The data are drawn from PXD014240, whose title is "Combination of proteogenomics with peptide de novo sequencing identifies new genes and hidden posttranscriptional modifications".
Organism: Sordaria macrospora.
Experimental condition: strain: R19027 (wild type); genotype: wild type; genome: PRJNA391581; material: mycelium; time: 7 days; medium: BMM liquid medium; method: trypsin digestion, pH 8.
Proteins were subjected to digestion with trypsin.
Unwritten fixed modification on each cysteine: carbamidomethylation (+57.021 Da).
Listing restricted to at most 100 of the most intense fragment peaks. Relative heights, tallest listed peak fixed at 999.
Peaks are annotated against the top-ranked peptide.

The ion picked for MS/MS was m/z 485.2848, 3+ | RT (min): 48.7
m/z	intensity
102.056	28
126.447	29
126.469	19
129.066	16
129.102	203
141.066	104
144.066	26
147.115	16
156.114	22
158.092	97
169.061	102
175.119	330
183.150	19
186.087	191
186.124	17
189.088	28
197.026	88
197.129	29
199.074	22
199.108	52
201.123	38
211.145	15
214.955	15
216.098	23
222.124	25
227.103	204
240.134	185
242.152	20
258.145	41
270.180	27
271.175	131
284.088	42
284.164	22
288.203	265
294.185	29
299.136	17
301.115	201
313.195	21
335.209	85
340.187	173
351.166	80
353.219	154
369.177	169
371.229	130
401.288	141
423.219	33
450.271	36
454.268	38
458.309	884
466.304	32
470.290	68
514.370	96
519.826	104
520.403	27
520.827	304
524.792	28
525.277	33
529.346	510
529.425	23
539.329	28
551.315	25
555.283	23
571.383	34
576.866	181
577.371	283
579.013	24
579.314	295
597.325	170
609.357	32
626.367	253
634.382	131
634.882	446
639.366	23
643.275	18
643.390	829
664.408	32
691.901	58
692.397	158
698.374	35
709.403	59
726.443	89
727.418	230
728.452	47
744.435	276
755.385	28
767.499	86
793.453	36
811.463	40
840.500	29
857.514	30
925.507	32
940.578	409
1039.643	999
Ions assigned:
m/z 458.309: y4
m/z 643.390: y6
m/z 529.346: y5
m/z 175.119: y1
m/z 579.314: b5-18
m/z 744.435: y7
m/z 288.203: y2
m/z 626.367: y6-17
m/z 727.418: parent^2
m/z 227.103: int PE
m/z 186.087: int NA
m/z 240.134: b2-18
m/z 340.187: int LPE
m/z 597.325: b5
m/z 692.397: b6-18
m/z 353.219: b3-18
m/z 401.288: y3
m/z 271.175: y2-17
m/z 371.229: b3
m/z 158.092: y1-17
m/z 199.108: int PE-28
m/z 258.145: b2
m/z 811.463: b7
m/z 793.453: b7-18
m/z 450.271: b4-18
m/z 925.507: b8
m/z 857.514: y8
m/z 840.500: y8-17
m/z 102.056: a1
m/z 216.098: int TN
m/z 242.152: int AGI
m/z 183.150: int LP-28
m/z 129.066: int AG
m/z 211.145: int LP
Best match: EKLPELTNAGILR [almost certain, 99%]
Molecular formula: C64H112N18O20; Error: +1.7 ppm; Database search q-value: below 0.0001; From protein: Beta-lactamase-related domain-containing protein (SMACR_05655, A0A8S8ZLG5); Residues: 98-110; Species: Sordaria macrospora; Observed mass: 1452.833 Da; Residues the ladder does not order: E1-K2, P4-E5